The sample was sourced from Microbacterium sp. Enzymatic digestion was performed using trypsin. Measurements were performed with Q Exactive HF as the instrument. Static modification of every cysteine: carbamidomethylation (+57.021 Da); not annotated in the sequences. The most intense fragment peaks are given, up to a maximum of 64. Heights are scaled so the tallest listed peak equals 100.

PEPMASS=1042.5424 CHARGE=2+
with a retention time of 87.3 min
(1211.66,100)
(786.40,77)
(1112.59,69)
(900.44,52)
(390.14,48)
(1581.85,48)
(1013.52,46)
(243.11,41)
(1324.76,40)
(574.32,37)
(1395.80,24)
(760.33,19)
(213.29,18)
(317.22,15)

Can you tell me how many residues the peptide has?
The peptide is 21 residues long.

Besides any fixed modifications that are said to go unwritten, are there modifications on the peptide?
Yes, the peptide bears oxidation on M4.

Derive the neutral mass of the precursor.
It is 2083.070 Da, since (m/z − 1.00728) × 2 gives that value.

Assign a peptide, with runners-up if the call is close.
NGAM(ox)LGEAIVVLNPDAADGLK
Probability: 0.99

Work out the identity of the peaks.
y3 = 317.22; y6 = 574.32; y8 = 786.40; y9 = 900.44; y10 = 1013.52; y11 = 1112.59; y12 = 1211.66; y13 = 1324.76; y14 = 1395.80; y16 = 1581.85; b3 = 243.11; b4 = 390.14; b8 = 760.33

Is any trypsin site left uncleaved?
It has none.